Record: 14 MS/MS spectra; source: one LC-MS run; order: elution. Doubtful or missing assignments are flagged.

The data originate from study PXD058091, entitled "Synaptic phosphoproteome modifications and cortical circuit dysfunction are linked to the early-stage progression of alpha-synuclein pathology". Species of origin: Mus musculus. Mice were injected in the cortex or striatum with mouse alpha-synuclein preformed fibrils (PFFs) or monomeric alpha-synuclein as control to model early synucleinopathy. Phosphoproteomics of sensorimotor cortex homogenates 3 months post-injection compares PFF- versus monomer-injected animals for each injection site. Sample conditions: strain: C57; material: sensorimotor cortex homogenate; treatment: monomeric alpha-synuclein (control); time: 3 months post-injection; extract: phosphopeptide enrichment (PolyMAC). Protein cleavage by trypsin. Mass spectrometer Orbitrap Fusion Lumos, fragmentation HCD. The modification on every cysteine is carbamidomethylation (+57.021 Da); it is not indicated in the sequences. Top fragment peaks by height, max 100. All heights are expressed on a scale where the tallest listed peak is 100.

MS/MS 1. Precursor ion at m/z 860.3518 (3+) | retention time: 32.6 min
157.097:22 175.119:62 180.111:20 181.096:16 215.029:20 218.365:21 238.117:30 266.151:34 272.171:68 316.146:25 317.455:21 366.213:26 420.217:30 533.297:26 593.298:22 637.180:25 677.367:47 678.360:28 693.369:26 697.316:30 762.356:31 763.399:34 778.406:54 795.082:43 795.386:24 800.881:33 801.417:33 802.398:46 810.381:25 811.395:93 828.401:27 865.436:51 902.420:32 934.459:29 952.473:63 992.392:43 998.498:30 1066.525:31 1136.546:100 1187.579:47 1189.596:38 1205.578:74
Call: S(ph)NS(ph)TETLSPAKS(ph)PSSSTGSIASSR
Posterior probability: 25%
Other contenders: S(ph)NST(ph)ETLSPAKS(ph)PSSSTGSIASSR (25%); SNS(ph)T(ph)ETLSPAKS(ph)PSSSTGSIASSR (15%); S(ph)NS(ph)TETLS(ph)PAKSPSSSTGSIASSR (10%); something else (25%)
Precursor neutral mass: 2578.034 Da
Fragment ions under the best match: y1 (175.119); y4 (420.217); y5 (533.297); y7 (677.367); y8 (778.406); y9 (865.436); y10 (952.473); y12 (1136.546); y10-H2O (934.459); y13-H3PO4 (1205.578)

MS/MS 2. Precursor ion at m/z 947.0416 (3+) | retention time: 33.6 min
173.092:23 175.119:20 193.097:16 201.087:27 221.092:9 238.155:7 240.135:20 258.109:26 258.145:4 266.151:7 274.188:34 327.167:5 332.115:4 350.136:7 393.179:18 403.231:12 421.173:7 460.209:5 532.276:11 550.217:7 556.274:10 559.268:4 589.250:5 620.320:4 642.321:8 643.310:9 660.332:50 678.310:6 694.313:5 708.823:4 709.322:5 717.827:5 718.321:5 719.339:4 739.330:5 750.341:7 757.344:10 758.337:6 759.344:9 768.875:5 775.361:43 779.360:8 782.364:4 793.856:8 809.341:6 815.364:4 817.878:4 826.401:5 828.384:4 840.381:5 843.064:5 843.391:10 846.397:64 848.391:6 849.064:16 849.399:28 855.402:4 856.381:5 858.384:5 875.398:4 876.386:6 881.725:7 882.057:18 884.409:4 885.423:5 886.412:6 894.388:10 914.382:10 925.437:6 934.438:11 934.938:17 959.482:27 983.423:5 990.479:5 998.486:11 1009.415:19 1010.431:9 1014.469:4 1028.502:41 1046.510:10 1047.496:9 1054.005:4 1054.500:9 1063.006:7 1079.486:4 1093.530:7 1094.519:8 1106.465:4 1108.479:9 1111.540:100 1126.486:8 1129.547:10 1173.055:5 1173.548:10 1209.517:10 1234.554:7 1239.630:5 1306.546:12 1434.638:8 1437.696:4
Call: AEGYEKTDDVS(ph)EKT(ph)S(ph)LADQEEVR
Posterior probability: 85%
Other contenders: something else (15%)
Protein: Phospholipid-transporting ATPase IA (Atp8a1, P70704)
Precursor neutral mass: 2838.103 Da
Fragment ions: y1 (175.119); y2 (274.188); y3 (403.231); y4 (532.276); y5 (660.332); y6 (775.361); y7 (846.397); y8 (959.482); y9 (1126.486); b2 (201.087); b3 (258.109); b4 (421.173); b5 (550.217); b6 (678.310); b7 (779.360); b8 (894.388); b9 (1009.415); b10 (1108.479); y5-H2O (642.321); y5-NH3 (643.310); y6-H2O (757.344); y6-NH3 (758.337); y7-H2O (828.384); y9-H3PO4 (1028.502); y10-H3PO4 (1209.517); b11-H3PO4²⁺ (589.250); b12-H3PO4 (1306.546); b13-H3PO4 (1434.638); b13-H3PO4²⁺ (717.827); a2 (173.092); a4 (393.179); p-H3PO4³⁺ (914.382); internal-GY-CO (193.097); internal-GY (221.092); internal-EK-H2O (240.135); internal-EK (258.145); internal-EGY (350.136); internal-KTDD (460.209)

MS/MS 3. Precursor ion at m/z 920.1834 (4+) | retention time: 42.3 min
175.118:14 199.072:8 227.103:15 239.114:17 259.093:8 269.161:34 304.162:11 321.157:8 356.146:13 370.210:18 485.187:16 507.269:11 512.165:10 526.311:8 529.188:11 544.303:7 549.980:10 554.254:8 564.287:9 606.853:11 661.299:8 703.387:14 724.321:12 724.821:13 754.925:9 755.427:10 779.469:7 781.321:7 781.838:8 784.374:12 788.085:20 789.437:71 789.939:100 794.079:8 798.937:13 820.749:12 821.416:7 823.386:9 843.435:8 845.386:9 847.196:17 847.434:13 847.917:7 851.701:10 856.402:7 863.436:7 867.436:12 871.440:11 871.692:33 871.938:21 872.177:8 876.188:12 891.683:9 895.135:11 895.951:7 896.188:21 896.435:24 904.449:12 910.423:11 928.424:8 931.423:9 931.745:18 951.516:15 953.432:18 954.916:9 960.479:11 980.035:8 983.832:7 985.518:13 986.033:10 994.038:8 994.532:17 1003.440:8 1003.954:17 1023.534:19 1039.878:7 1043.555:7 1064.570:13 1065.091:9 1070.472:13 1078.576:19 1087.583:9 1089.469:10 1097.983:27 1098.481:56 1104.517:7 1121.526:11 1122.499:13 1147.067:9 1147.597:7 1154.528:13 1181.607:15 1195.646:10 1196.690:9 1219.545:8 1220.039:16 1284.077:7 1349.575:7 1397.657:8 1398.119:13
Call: AQGIRPRPPPAAPAQS(ph)PPQSPAHS(ph)PPGS(ph)PVHTHI
Posterior probability: 75%
Other contenders: AQGIRPRPPPAAPAQS(ph)PPQS(ph)PAHSPPGS(ph)PVHTHI (10%); something else (15%)
Protein: Copine-5 (Cpne5, Q8JZW4)
Precursor neutral mass: 3676.704 Da
Fragment ions under the best match: y2 (269.161); y4 (507.269); y6 (703.387); y10 (1121.526); b4 (370.210); b5 (526.311); b7 (779.469); b12²⁺ (606.853); b15²⁺ (754.925); y10-H3PO4 (1023.534); y23-H3PO4²⁺ (1220.039); b3-H2O (239.114); b16-H3PO4²⁺ (789.437); b20-H3PO4²⁺ (994.038); b15²⁺ M+1 (755.427); b16-H3PO4²⁺ M+1 (789.939); b20-H3PO4²⁺ M+1 (994.532)

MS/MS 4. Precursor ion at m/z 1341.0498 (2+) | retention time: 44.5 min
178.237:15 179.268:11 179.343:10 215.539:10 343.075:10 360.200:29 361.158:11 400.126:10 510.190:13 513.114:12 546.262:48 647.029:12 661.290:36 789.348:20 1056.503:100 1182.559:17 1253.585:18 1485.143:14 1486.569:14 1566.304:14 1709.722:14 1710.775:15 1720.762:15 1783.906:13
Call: LQS(ph)TEFS(ph)PSGSEAGSPGLQN(deam)GEGQR
Posterior probability: 30%
Other contenders: something else (70%)
Precursor neutral mass: 2680.085 Da
Fragment ions: y3 (360.200); y5 (546.262); y6 (661.290); y7 (789.348); y10 (1056.503); b4 (510.190); y12-H2O (1182.559); y13-H2O (1253.585); y18-H2O (1710.775)

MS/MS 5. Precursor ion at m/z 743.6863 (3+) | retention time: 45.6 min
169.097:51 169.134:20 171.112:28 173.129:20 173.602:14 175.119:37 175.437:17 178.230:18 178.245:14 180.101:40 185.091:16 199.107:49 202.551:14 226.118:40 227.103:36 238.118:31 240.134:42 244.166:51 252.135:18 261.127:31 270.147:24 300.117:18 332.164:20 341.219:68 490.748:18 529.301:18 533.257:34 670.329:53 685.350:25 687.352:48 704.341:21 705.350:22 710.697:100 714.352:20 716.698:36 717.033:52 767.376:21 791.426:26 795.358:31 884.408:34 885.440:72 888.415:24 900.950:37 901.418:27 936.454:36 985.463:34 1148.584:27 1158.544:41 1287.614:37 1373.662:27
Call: AVLGSTS(ph)GPEKLS(ph)VY(ph)KKPK
Posterior probability: 20%
Other contenders: AVLGST(ph)SGPEKLS(ph)VY(ph)KKPK (5%); something else (75%)
Precursor neutral mass: 2228.037 Da
Fragment ions under the best match: y2 (244.166); y12²⁺ (767.376); y14²⁺ (901.418); b2 (171.112); b4 (341.219); b6 (529.301)

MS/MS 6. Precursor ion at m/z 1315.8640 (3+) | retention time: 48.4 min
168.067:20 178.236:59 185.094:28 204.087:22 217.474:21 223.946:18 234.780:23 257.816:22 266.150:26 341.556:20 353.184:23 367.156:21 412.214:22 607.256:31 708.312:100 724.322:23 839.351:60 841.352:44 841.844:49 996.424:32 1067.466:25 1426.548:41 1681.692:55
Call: SPPASAGSTEEPTGSGEAADAS(ph)PEPSADEDDLMTCSNAR picked at isotope +1
Posterior probability: 20%
Other contenders: SPPASAGS(ph)TEEPTGSGEAADASPEPSADEDDLMTCSNAR picked at isotope +1 (15%); SPPASAGST(ph)EEPTGSGEAADASPEPSADEDDLMTCSNAR picked at isotope +1 (10%); SPPAS(ph)AGSTEEPTGSGEAADASPEPSADEDDLMTCSNAR picked at isotope +1 (10%); something else (45%)
Precursor neutral mass: 3944.570 Da (M+1 peak)
Fragment ions under the best match: y5 (607.256); y6 (708.312); y7 (839.351); y9 (1067.466); y12 (1426.548); y15 (1681.692); y15²⁺ (841.352); b2 (185.094); b4 (353.184); b11-H2O (996.424); internal-PPA (266.150)

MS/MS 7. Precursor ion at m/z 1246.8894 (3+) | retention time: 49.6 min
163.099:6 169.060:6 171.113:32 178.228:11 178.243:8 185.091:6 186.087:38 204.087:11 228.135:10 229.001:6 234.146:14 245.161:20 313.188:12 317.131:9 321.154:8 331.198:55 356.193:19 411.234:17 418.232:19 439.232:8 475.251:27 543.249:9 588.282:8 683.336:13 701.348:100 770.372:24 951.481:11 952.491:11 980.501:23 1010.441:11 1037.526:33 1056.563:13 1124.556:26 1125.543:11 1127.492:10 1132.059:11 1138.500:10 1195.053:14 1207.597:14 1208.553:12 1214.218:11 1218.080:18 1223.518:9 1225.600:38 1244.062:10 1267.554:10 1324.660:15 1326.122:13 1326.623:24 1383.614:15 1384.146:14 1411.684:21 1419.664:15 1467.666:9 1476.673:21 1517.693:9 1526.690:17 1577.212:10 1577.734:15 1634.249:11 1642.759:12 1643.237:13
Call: GLGQMTTNADTDGDSYKDKTESVTSGPLS(ph)PEGSPSK picked at isotope +1
Posterior probability: 99%
Other contenders: none close
Protein: Beta-adducin (Add2, Q9QYB8)
Precursor neutral mass: 3737.646 Da (M+1 peak)
Fragment ions: y2 (234.146); y3 (331.198); y4 (418.232); y5 (475.251); y7 (701.348); b2 (171.113); b3 (228.135); b4 (356.193); b6 (588.282); y3-H2O (313.188); y7-H2O (683.336); y8-H3PO4 (770.372); y10-H3PO4 (980.501); y11-H3PO4 (1037.526); y12-H3PO4 (1124.556); y13-H3PO4 (1225.600); y22-H3PO4²⁺ (1132.059); y24-H3PO4²⁺ (1218.080); y26-H3PO4²⁺ (1326.122); y30-H3PO4²⁺ (1526.690); y31-H3PO4²⁺ (1577.212); y32-H3PO4²⁺ (1642.759); internal-SP (185.091); internal-GQ (186.087); y26-H3PO4²⁺ M+1 (1326.623)

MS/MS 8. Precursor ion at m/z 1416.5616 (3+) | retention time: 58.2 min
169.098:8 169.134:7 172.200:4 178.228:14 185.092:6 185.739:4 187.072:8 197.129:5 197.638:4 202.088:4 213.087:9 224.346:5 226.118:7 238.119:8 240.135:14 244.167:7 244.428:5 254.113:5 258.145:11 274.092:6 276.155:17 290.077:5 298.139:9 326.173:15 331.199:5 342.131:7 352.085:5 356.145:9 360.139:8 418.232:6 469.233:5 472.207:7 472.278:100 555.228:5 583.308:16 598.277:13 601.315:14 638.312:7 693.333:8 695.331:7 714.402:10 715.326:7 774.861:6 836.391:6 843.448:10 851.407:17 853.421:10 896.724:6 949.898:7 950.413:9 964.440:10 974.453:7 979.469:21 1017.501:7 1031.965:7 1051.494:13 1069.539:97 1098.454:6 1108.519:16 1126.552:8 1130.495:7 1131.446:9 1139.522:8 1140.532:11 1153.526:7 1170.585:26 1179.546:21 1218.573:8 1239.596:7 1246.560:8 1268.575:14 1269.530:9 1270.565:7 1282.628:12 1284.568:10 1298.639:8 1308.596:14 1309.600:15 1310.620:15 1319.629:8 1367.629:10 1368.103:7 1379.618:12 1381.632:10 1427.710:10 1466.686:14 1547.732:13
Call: ETEVS(ph)KGS(ph)AES(ph)PDEGITTTEGEGECEQTPEELEPVEK
Posterior probability: 20%
Other contenders: ETEVS(ph)KGSAES(ph)PDEGIT(ph)TTEGEGECEQTPEELEPVEK (10%); ETEVSKGS(ph)AES(ph)PDEGIT(ph)TTEGEGECEQTPEELEPVEK (10%); ETEVS(ph)KGSAES(ph)PDEGITT(ph)TEGEGECEQTPEELEPVEK (10%); something else (50%)
Precursor neutral mass: 4246.663 Da
Fragment ions under the best match: y2 (276.155); y4 (472.278); y5 (601.315); y6 (714.402); y7 (843.448); y9 (1069.539); y10 (1170.585); y11 (1298.639); y12 (1427.710); b3 (360.139); y2-H2O (258.145); y5-H2O (583.308); b2-H2O (213.087); b3-H2O (342.131); internal-EPV (326.173); internal-PEE (356.145)

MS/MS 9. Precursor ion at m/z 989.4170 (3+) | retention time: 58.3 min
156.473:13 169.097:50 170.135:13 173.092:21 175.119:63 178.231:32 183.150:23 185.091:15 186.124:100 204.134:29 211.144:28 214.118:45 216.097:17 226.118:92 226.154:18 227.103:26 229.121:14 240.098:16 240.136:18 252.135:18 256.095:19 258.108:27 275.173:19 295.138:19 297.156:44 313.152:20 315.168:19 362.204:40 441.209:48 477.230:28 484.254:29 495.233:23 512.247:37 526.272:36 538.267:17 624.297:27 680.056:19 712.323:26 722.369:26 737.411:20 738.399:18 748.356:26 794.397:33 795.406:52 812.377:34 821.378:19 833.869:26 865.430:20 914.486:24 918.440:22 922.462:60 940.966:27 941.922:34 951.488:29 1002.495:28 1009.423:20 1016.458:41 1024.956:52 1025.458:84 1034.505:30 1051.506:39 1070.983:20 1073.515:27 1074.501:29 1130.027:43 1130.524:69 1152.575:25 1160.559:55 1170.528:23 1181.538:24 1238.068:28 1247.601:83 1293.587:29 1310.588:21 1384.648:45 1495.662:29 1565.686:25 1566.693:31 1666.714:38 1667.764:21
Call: APQSGAPLPS(ph)S(ph)GN(deam)EQHSSASIFEHVDR
Posterior probability: 85%
Other contenders: something else (15%)
Precursor neutral mass: 2965.229 Da
Fragment ions: y1 (175.119); y4 (526.272); y8 (1002.495); y10 (1160.559); y11 (1247.601); y11²⁺ (624.297); y12 (1384.648); y14²⁺ (821.378); b2 (169.097); b3 (297.156); b5 (441.209); b6 (512.247); b8 (722.369); y13-NH3²⁺ (748.356); y14-H2O²⁺ (812.377); y17-H3PO4²⁺ (941.922); internal-SGA (216.097); internal-GAP (226.118); internal-PQS-H2O (295.138); internal-PQS (313.152); internal-SIFE (477.230)

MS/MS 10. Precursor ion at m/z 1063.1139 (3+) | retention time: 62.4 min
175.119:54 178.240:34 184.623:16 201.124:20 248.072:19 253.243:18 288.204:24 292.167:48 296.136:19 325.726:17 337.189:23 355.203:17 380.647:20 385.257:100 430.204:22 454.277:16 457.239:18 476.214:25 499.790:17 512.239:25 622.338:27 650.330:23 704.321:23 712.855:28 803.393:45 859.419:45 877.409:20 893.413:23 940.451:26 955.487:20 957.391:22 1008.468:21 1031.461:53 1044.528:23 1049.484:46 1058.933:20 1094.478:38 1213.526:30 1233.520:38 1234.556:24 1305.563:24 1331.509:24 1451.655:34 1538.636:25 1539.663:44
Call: KYS(ph)DVEVPASVTGHSFASDGDSGTCS(ph)PLR picked at isotope +1
Posterior probability: 85%
Other contenders: something else (15%)
Protein: Alpha-adducin (Add1, Q9QYC0)
Precursor neutral mass: 3186.320 Da (M+1 peak)
Fragment ions: y1 (175.119); y2 (288.204); y3 (385.257); y8 (957.391); y12 (1331.509); b2 (292.167); y4-H3PO4 (454.277); y8-H3PO4 (859.419); y10-H3PO4 (1031.461); y12-H3PO4 (1233.520); b4-H3PO4 (476.214); b6-H3PO4 (704.321); b7-H3PO4 (803.393); internal-VT (201.124); internal-TGH (296.136)

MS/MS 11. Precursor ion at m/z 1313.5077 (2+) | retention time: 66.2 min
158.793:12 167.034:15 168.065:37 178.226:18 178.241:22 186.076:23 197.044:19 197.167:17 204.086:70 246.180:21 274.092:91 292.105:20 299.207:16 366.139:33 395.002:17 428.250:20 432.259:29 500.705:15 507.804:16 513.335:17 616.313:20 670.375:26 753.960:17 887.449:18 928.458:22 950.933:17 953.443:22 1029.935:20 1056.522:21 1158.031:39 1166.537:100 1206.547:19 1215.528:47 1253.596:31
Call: KVAELEEEQS(ph)QGS(ph)SSYS(ph)DWVK
Posterior probability: 30%
Other contenders: KVAELEEEQS(ph)QGSS(ph)SYS(ph)DWVK (10%); KVAELEEEQSQGS(ph)S(ph)SYS(ph)DWVK (10%); KVAELEEEQS(ph)QGS(ph)SS(ph)YSDWVK (5%); something else (45%)
Precursor neutral mass: 2625.001 Da
Fragment ions under the best match: y2 (246.180); y3 (432.259); b3 (299.207); b4 (428.250); b6 (670.375); b8 (928.458); b9 (1056.522); y5-H3PO4 (616.313); y8-H3PO4 (953.443); b11-H3PO4 (1253.596)

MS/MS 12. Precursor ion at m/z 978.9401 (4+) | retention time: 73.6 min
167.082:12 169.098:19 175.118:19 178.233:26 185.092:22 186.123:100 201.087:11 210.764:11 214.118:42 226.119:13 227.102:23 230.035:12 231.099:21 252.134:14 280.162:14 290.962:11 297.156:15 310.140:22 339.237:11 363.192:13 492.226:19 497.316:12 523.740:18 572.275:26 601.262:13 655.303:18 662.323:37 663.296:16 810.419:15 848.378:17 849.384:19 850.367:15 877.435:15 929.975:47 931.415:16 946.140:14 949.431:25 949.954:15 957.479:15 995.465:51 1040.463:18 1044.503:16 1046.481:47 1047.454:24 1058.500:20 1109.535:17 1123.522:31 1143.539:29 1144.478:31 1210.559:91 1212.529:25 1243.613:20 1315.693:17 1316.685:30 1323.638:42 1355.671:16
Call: NVTESSSFSGGDNPHVLYS(ph)PEFRISGAPDKYESEK picked at isotope +2
Posterior probability: 25%
Other contenders: NVT(ph)ESSSFSGGDN(deam)PHVLYSPEFRISGAPDKYESEK picked at isotope +1 (20%); NVTESSSFSGGDNPHVLY(ph)SPEFRISGAPDKYESEK picked at isotope +2 (10%); NVT(ph)ESSSFSGGDNPHVLYSPEFRISGAPDKYESEK picked at isotope +2 (10%); something else (35%)
Precursor neutral mass: 3911.731 Da (M+2 peak)
Fragment ions under the best match: y3 (363.192); y4 (492.226); y8 (995.465); y10 (1123.522); y11 (1210.559); y12 (1323.638); y12²⁺ (662.323); b2 (214.118); b33³⁺ (1212.529); b3-H2O (297.156); a2 (186.123); internal-GAP (226.119)

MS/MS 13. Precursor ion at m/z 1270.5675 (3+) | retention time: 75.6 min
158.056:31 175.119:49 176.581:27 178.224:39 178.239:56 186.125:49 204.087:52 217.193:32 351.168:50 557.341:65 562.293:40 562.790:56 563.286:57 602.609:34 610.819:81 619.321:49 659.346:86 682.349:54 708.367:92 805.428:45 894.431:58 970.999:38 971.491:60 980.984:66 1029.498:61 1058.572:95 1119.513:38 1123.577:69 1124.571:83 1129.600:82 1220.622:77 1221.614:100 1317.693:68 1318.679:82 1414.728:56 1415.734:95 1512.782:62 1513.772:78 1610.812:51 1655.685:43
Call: TLGSQSFNTSDSTMLT(ph)PPS(ph)SPPPPPPPN(deam)EEPATLR picked at isotope +1
Posterior probability: 10%
Other contenders: TLGSQSFNTSDSTMLT(ph)PPSS(ph)PPPPPPPNEEPATLR picked at isotope +2 (10%); TLGSQS(ph)FNTSDSTMLTPPSS(ph)PPPPPPPNEEPATLR picked at isotope +2 (5%); TLGS(ph)QSFNTSDSTMLTPPSS(ph)PPPPPPPNEEPATLR picked at isotope +2 (5%); something else (70%)
Precursor neutral mass: 3808.681 Da (M+1 peak)
Fragment ions under the best match: y1 (175.119); y5 (557.341); y10 (1124.571); y10²⁺ (562.790); y11 (1221.614); y12 (1318.679); y13 (1415.734); y13²⁺ (708.367); y14 (1512.782); y15²⁺ (805.428); y18²⁺ (980.984); y19²⁺ (1029.498); y3-H2O²⁺ (186.125); y10²⁺ M+1 (563.286); y14 M+1 (1513.772)

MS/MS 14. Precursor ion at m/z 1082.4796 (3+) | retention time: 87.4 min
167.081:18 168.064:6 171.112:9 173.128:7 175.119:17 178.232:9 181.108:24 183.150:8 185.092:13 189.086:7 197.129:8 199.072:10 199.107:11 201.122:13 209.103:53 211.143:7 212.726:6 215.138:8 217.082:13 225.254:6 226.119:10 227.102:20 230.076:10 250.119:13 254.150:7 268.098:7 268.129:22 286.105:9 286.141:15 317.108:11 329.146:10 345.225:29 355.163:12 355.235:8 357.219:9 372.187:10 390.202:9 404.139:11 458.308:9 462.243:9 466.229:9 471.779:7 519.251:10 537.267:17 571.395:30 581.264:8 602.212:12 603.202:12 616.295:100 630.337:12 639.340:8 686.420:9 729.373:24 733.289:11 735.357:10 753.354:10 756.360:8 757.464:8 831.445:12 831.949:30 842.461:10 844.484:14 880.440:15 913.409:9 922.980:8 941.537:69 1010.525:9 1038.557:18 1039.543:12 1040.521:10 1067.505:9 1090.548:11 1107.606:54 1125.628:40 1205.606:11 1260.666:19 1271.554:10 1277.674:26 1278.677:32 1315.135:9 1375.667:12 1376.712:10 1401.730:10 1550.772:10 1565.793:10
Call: DTSSNDINGGVEPTPSTVST(ph)PS(ph)PSADLLGLR picked at isotope +1
Posterior probability: 25%
Other contenders: DTSSNDINGGVEPTPSTVS(ph)T(ph)PSPSADLLGLR picked at isotope +1 (20%); DTSSNDINGGVEPTPSTVS(ph)TPS(ph)PSADLLGLR picked at isotope +1 (15%); something else (40%)
Precursor neutral mass: 3244.417 Da (M+1 peak)
Fragment ions under the best match: y1 (175.119); y3 (345.225); y4 (458.308); y5 (571.395); y6 (686.420); y7 (757.464); y8 (844.484); y9 (941.537); y11 (1205.606); b2 (217.082); b7 (733.289); y10-H2O (1090.548); y11-H3PO4 (1107.606); y13-H3PO4 (1375.667); y17-H3PO4²⁺ (880.440); b2-H2O (199.072); b3-H2O (286.105); b6-H2O (602.212); a2 (189.086); internal-GVE-H2O (268.129); internal-GVE (286.141); internal-SND (317.108); internal-SSND (404.139)